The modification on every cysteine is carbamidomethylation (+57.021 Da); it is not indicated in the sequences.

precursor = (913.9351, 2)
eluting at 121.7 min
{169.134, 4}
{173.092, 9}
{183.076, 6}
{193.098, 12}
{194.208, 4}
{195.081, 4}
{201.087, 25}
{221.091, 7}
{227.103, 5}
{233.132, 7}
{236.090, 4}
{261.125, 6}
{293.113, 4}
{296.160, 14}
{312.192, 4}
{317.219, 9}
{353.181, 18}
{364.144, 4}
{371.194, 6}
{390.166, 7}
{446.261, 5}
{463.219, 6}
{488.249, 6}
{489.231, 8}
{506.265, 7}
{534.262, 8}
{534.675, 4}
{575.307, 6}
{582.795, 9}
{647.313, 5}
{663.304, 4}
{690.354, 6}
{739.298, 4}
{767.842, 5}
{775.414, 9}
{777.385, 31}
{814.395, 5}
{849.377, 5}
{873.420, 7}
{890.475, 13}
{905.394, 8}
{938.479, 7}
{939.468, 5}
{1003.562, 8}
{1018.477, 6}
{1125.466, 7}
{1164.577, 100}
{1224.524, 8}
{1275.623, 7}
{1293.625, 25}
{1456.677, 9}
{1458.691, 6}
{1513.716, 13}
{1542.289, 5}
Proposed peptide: EALGYEPEYSLEEGIK
Estimated confidence: near certain, 99%
Competing matches: n/a
Modified residues: none; Theoretical neutral mass: 1825.8622 Da; Matched intensity: 65%; Backbone bonds with an ion: 10 of 15; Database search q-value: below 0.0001; Source protein: ADP-L-glycero-D-manno-heptose-6-epimerase (rfaD, O66675); Organism: Aquifex aeolicus; Order not fixed by the main ion series: E1-A2, P7-E8, S10-L11, G14-K16
Peak assignments:
y10	1164.577
y11	1293.625
b2	201.087
b4-H2O	353.181
b3-H2O	296.160
y13	1513.716
int. GY-CO	193.098
y10++	582.795
y7	775.414
a2	173.092
y12	1456.677
y3	317.219
b5	534.262
int. GY	221.091
y8	938.479
int. YEP	390.166
y11-H2O	1275.623
a5	506.265
b2-H2O	183.076
b4	371.194
y5	575.307
int. LGYE	463.219
int. EP	227.103
y4	446.261
y11++	647.313
b6	663.304
int. YE	293.113

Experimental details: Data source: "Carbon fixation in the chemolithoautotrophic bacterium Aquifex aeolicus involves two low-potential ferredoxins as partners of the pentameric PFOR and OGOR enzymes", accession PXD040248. The biological material was derived from Aquifex aeolicus. The sample: strain: VF5; material: cells; medium: SME mineral medium with thiosulfate under H2/CO2; time: late exponential phase; extract: total protein extract (5% SDS), S-Trap digestion. Enzyme used for proteolysis: trypsin. Fragmentation was carried out by HCD, with Q Exactive as the instrument.